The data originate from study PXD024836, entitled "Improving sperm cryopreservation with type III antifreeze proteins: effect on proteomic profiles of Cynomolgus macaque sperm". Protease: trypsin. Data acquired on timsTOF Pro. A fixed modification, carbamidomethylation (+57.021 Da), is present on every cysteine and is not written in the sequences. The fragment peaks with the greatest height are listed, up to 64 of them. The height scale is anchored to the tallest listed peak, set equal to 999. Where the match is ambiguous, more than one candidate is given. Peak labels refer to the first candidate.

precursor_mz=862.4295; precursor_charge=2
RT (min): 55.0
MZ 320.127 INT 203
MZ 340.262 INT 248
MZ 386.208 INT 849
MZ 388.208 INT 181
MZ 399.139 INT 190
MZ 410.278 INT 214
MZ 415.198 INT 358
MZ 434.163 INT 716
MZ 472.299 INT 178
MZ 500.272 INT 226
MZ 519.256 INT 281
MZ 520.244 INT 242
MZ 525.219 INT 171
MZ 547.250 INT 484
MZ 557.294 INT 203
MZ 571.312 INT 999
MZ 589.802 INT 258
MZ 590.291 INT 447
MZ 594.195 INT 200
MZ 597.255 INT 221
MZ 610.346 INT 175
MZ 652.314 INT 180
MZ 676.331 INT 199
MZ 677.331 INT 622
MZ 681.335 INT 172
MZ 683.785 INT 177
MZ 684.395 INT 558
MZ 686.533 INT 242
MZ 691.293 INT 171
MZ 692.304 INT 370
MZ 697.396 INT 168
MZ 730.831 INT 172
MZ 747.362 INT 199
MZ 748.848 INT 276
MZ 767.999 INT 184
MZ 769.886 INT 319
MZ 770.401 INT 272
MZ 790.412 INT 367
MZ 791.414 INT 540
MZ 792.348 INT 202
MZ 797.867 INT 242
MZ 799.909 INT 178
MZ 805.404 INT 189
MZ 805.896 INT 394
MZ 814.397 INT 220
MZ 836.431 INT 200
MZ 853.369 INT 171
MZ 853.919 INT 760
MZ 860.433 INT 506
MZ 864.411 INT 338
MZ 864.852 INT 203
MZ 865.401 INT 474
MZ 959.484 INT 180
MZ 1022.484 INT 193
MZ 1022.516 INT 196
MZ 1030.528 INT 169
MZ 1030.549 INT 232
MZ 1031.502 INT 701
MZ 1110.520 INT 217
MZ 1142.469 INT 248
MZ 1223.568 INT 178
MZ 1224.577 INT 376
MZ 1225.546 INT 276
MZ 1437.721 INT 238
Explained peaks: 676.33 = y6+; 747.36 = y7+ +A; 860.43 = y8+ +L; 1030.55 = y10+ +GI; 1437.72 = y13+ +M(ox)IF; 769.89 = y14++ +T; 805.40 = y15++ +A; 434.16 = b4+; 547.25 = b5+ +I; 864.41 = b8+ +FGI; 959.48 = b9-H2O+; 1031.50 = b10-NH3+; 519.26 = a5+; 853.92 = prec-NH3++
Best hit: NATM(ox)IFGILASNNDVK
Reliability: very high
Alternative assignments: -
Modifications: oxidation on M4 | Calculated monoisotopic mass: 1722.8611 Da | Neutral mass: 1722.844 Da | Order not fixed by the main ion series: G7-I8, S11-K16